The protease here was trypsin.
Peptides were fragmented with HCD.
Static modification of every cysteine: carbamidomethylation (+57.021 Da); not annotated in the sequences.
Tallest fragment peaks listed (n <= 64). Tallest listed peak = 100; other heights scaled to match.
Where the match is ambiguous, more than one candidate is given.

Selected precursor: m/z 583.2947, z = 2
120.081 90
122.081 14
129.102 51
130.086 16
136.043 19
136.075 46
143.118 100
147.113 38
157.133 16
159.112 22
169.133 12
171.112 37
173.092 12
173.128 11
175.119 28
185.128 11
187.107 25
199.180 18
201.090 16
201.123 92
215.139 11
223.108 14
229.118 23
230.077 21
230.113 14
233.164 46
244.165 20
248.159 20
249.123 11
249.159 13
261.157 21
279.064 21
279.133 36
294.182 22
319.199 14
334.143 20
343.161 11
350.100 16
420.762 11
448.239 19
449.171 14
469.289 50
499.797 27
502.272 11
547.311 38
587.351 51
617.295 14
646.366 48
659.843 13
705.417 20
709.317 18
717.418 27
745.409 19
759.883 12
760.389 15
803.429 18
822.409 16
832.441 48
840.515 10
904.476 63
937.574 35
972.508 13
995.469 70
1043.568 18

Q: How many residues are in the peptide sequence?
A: The peptide has 11 residues.

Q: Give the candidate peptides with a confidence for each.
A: {"GLM[Dioxidation]DAVVEATK": 0.90}

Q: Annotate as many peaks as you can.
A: y1-H2O at 129.102, y1-NH3 at 130.086, a2 at 143.118, y1 at 147.113, b2 at 171.112, y2 at 248.159, y3 at 319.199, b3 at 334.143, M[Dioxidation]DA internal at 350.100, y4 at 448.239, b4 at 449.171, y5 at 547.311, y7 at 717.418, y8 at 832.441, y9 at 995.469